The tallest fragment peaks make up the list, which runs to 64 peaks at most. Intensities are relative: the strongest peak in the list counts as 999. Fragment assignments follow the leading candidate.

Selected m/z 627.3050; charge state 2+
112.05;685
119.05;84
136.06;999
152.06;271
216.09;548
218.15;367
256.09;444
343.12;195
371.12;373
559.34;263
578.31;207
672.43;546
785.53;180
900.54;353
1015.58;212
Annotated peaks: y2 218.15, y5 559.34, y6 672.43, y8 900.54, y9 1015.58, b3-98 256.09, b4-98 371.12, precursor-98^2 578.31
Leading candidate: S(ph)ADDLLELVAK (firm, 99%)
Elemental formula: C51H89N12O22P; Cleavages seen: 5 of 10; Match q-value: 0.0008; From protein: G-protein-signaling modulator 2 (A0A913WQV0); Protein's organism: Exaiptasia diaphana; Measured neutral mass: 1252.595 Da

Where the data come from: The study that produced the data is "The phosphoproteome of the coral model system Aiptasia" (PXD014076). The specimen is from Exaiptasia diaphana. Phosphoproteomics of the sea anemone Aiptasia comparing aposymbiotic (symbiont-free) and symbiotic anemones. Sample conditions: material: whole anemones; extract: TiO2 phosphopeptide enrichment after high pH fractionation. Peptides were produced with trypsin as the protease. Where isotope peaks gave a fragment's charge, it was converted to its singly charged m/z.